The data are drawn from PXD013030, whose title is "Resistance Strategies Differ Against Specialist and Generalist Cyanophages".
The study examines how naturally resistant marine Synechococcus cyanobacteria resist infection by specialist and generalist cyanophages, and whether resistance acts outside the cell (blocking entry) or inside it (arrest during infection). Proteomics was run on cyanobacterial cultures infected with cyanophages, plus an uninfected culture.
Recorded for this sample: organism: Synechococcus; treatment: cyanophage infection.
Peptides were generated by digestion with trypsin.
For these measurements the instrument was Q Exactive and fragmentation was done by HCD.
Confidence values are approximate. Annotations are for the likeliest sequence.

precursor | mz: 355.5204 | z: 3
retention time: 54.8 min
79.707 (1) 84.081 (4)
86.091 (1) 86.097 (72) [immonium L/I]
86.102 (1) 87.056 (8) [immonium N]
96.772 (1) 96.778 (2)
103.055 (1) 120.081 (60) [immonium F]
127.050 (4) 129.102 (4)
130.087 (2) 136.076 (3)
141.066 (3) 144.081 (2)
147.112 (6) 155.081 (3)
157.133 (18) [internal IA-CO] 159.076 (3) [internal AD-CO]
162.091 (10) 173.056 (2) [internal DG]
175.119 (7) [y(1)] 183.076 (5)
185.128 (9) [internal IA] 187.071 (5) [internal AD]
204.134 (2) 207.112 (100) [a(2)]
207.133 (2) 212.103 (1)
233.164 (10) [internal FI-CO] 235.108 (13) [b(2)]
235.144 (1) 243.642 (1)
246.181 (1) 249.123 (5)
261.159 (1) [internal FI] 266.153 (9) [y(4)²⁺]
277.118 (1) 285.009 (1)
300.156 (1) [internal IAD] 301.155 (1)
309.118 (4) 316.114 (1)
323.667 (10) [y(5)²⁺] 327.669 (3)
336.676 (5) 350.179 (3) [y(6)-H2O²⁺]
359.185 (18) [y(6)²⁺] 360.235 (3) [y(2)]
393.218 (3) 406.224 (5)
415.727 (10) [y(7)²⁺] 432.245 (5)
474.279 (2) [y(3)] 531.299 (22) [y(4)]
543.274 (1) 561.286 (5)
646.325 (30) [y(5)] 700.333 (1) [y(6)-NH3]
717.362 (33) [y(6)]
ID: SFIADGNK(cam)R
Confidence in the match: good
Modifications: carbamidomethylation on K8
Molecular formula: C45H73N15O15
Matched intensity: 81%
Backbone bonds with an ion: 7 of 8
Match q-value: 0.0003